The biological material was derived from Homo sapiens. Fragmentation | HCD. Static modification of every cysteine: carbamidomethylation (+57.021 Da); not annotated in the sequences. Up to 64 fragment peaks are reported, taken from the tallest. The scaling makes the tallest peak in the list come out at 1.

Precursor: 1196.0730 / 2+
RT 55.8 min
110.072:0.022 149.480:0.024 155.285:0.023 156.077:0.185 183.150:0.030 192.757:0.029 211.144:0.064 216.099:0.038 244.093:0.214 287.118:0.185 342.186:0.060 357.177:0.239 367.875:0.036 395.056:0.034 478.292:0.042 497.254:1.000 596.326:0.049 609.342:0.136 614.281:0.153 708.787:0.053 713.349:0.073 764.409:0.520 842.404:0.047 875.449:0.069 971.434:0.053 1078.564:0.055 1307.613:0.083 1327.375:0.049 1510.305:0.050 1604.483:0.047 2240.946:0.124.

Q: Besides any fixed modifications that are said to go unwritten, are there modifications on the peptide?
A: Negative.

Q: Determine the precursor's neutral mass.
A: Computed: 2390.131 Da. Method: (m/z − 1.00728) × 2.

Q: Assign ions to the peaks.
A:
497.254,y4
764.409,y7
357.177,b3
244.093,b2
156.077,y1
287.118,y2
614.281,b5
609.342,internal PAVPLM
1307.613,y11
713.349,b6
875.449,y8-NH3
211.144,internal PL
342.186,internal PLM
1078.564,y9
971.434,b8
596.326,y5
216.099,a2
183.150,internal PL-CO
110.072,imm. H

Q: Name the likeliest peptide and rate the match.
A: NEIQEVEELDNWQPAVPLMH
Chance of being right: 99%

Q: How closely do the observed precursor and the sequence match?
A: Theoretical m/z 1196.0679; mass error +4.3 ppm.

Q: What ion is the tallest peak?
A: m/z 497.254 is assigned as y4, that is, the last 4 residues (PLMH), charge 1+.

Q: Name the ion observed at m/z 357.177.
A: m/z 357.177 corresponds to b3, i.e. the first 3 residues (NEI), charge 1+.

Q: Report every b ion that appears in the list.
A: b2, b3, b5, b6 and b8.